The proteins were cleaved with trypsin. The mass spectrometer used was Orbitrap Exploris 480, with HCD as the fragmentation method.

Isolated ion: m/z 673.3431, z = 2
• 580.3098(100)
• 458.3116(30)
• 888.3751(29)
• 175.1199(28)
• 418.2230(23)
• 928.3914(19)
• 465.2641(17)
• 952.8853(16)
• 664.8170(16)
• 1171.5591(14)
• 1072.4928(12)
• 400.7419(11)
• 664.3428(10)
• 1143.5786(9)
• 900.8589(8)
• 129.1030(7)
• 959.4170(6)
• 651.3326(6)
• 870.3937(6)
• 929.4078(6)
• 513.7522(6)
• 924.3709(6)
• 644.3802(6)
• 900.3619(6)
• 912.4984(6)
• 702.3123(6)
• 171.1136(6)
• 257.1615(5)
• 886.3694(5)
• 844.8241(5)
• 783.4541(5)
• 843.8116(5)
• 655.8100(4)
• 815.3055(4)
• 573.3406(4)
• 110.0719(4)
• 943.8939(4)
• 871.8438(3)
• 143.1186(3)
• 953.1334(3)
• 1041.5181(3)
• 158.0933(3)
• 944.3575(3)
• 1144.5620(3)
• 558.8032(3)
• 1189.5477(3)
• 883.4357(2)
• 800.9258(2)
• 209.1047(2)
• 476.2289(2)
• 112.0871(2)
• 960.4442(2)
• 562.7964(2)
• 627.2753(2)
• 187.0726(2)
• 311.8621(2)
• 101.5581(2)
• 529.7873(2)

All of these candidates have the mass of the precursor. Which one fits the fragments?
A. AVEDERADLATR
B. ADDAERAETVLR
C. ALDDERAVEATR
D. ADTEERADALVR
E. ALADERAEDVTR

Best fit: D

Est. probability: 0.99
Matched peaks: 112.0871: imm(R-NH3), 158.0933: y1-NH3, 175.1199: y1, 187.0726: b2, 257.1615: y2-NH3, 400.7419: y7(2+), 458.3116: y4, 465.2641: y8(2+), 529.7873: y9(2+), 573.3406: y5, 580.3098: y10(2+), 644.3802: y6, 664.3428: precursor-H2O(2+), 702.3123: b6, 783.4541: y7-NH3, 888.3751: b8, 912.4984: y8-NH3, 959.4170: b9, 1072.4928: b10, 1143.5786: a11, 1171.5591: b11